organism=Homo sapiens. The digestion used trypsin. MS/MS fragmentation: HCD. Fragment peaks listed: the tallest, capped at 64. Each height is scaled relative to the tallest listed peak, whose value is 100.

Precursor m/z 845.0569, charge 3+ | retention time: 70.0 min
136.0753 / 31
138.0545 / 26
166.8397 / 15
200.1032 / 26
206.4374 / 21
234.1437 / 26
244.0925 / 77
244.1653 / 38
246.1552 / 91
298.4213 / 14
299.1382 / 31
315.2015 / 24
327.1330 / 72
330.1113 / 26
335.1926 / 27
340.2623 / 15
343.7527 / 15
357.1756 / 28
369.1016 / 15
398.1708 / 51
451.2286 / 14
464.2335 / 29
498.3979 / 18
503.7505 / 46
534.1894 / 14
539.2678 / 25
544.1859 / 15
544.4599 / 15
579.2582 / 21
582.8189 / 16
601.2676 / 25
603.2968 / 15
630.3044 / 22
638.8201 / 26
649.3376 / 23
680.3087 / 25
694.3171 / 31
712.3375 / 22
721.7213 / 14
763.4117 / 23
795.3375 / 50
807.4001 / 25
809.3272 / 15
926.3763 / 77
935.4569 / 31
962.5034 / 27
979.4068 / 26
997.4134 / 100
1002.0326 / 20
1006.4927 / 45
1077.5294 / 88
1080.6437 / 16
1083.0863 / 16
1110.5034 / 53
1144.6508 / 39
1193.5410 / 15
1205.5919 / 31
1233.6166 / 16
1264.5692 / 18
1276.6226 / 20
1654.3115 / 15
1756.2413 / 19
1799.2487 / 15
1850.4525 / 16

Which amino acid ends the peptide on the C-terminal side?
K, lysine.

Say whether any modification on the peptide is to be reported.
Yep: oxidation on M13.

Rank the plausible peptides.
DQLEAHIQAAQAM[Oxidation]LAMDTDETSK (99%)

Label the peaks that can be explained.
m/z 200.1032: int(QA)
m/z 234.1437: y2
m/z 244.0925: b2
m/z 335.1926: y3
m/z 357.1756: b3
m/z 398.1708: y7(2+)
m/z 451.2286: int(LEAH)
m/z 464.2335: y4
m/z 503.7505: b9(2+)
m/z 539.2678: b10(2+)
m/z 579.2582: y5
m/z 603.2968: b11(2+)
m/z 630.3044: b12-17(2+)
m/z 638.8201: b12(2+)
m/z 680.3087: y6
m/z 694.3171: b6
m/z 712.3375: b13(2+)
m/z 795.3375: y7
m/z 807.4001: b7
m/z 926.3763: y8
m/z 935.4569: b8
m/z 979.4068: y9-18
m/z 997.4134: y9
m/z 1006.4927: b9
m/z 1077.5294: b10
m/z 1110.5034: y10
m/z 1193.5410: y11-64
m/z 1205.5919: b11
m/z 1264.5692: y12-64
m/z 1276.6226: b12

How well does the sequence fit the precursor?
Theoretical m/z = 845.0563, thus error = +0.7 ppm.

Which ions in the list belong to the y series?
y2, y3, y4, y5, y6, y7, y8, y9 and y10.